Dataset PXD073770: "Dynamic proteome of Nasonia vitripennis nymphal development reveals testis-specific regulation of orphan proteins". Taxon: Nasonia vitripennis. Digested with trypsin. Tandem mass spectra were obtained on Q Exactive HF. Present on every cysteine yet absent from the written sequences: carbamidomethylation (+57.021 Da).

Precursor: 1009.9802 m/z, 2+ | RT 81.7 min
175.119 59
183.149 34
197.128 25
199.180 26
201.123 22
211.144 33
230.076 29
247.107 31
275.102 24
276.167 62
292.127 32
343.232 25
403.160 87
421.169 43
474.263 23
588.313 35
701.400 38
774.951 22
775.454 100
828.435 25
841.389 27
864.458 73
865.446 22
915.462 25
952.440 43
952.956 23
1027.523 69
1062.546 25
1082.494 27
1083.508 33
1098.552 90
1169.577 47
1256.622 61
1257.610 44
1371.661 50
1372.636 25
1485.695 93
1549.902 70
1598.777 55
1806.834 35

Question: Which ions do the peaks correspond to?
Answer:
- y1, 175.119
- int(ND), 230.076
- b2-H2O, 275.102
- int(YQ), 292.127
- b3-H2O, 403.160
- b3, 421.169
- y4, 474.263
- y5, 588.313
- y6, 701.400
- y7, 864.458
- y8, 1027.523
- y9, 1098.552
- y10, 1169.577
- y11, 1256.622
- y12, 1371.661
- y13, 1485.695
- y14, 1598.777

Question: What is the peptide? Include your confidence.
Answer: {"EYQLNDSAAYYLNALDR": 0.90, "EYQLNDSAAYYLNAIDR": 0.10}
Leucine and isoleucine cannot be told apart here.

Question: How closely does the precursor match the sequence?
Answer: The theoretical m/z is 1009.9763, which gives an error of +3.8 ppm.

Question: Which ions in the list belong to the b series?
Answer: b3.